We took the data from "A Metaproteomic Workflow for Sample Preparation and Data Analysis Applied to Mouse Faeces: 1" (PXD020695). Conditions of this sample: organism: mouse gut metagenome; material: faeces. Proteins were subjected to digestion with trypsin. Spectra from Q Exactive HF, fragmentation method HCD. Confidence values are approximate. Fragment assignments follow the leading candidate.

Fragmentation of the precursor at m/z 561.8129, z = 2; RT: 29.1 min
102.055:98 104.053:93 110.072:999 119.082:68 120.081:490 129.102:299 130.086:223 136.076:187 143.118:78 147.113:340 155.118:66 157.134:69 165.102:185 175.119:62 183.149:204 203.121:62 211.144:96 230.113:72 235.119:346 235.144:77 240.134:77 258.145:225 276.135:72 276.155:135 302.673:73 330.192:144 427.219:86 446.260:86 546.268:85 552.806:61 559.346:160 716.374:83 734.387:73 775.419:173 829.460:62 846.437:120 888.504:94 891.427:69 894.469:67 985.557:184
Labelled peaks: 110.072 = imm. H; 235.119 = b2+; 147.113 = y1+; 129.102 = y1-H2O+; 258.145 = y2-H2O+; 130.086 = y1-NH3+; 183.149 = PL-CO internal; 985.557 = y9+; 775.419 = y7+; 559.346 = y5+; 330.192 = b3-H2O+; 276.155 = y2+; 102.055 = imm. E; 211.144 = PL internal; 888.504 = y8+; 446.260 = y4+; 427.219 = PLTD internal; 546.268 = b5-H2O+; 716.374 = b7-H2O+; 734.387 = b7+; 829.460 = b8-H2O+; 552.806 = precursor-H2O++
Match: HPLTDIGIEK (firm)
Modified residues: none
Molecular formula: C50H83N13O16
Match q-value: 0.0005
Observed mass: 1121.611 Da